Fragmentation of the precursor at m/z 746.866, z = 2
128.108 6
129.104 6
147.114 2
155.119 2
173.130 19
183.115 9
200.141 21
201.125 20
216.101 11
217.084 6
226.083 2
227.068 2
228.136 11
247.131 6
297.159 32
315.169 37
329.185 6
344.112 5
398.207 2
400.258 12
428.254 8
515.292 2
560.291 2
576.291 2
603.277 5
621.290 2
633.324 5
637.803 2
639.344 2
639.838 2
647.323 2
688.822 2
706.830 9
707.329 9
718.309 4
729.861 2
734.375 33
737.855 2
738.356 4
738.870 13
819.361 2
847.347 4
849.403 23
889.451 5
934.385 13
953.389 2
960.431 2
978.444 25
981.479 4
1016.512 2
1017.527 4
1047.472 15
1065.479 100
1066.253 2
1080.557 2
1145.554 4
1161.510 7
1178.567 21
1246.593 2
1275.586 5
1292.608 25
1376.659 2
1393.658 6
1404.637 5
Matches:
- VTNLSEDTRETDL (very high, 99%)
Modified residues: none
Elemental formula: C60H101N17O27
Intensity explained: 78%
Cleavages seen: 11 of 12
Protein match: Eukaryotic translation initiation factor 3 subunit G (EIF3G, O75821)
Observed mass: 1491.717 Da
Order not shown by the fragments: D12-L13
Assigned peaks: 173.130 -> a_2, 183.115 -> b_2-H2O, 200.141 -> int NL-CO, 201.125 -> b_2, 216.101 -> int TN, 217.084 -> int SE, 228.136 -> int NL, 247.131 -> y_2, 297.159 -> b_3-H2O, 315.169 -> b_3, 329.185 -> int TNL, 400.258 -> a_4, 428.254 -> b_4, 515.292 -> b_5, 633.324 -> y_5, 637.803 -> y_11-H2O 2+, 688.822 -> y_12-NH3 2+, 734.375 -> y_6, 737.855 -> p-H2O 2+, 738.356 -> p-NH3 2+, 849.403 -> y_7, 960.431 -> y_8-H2O, 978.444 -> y_8, 1016.512 -> b_9, 1047.472 -> y_9-H2O, 1065.479 -> y_9, 1145.554 -> b_10, 1178.567 -> y_10, 1246.593 -> b_11, 1275.586 -> y_11-NH3, 1292.608 -> y_11, 1393.658 -> y_12

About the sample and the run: The sample originates from Homo sapiens. Ion dissociation was performed by HCD.